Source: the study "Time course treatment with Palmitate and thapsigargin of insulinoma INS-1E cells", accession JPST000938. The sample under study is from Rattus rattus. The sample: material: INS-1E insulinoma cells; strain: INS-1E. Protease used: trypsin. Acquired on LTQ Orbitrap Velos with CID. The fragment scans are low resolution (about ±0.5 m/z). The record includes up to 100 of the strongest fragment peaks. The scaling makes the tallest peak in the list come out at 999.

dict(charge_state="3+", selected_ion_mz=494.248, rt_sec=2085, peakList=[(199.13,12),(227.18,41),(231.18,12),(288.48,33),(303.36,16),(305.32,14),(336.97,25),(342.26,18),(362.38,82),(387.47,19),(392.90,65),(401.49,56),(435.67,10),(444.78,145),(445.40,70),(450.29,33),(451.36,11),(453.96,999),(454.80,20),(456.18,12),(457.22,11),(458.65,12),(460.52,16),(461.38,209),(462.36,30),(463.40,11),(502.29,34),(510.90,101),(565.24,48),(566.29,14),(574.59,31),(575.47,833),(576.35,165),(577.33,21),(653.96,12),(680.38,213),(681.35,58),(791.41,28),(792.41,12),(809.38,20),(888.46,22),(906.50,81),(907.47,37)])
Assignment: (itraq8)-GVNPEDDFQR 0.99
Calculated monoisotopic mass: 1479.7261 Da
Share of listed intensity explained: 86%
Backbone bonds with an ion: 7 of 9
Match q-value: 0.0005
Protein match: EBNA1 binding protein 2 (Ebna1bp2, M0RDZ0)
Neutral mass: 1479.722 Da
Fragment matches: 453.96 -> y7^2; 575.47 -> b3; 680.38 -> y5; 461.38 -> b2; 576.35 -> b3 iso1; 444.78 -> y7-H2O^2; 510.90 -> y8^2; 362.38 -> b1; 906.50 -> y7; 681.35 -> y5 iso1; 401.49 -> b5^2; 565.24 -> y4; 907.47 -> y7 iso1; 450.29 -> y3; 462.36 -> b2 iso1; 791.41 -> y6-H2O; 888.46 -> y7-H2O; 809.38 -> y6; 566.29 -> y4 iso1; 792.41 -> y6-H2O iso1; 451.36 -> y3 iso1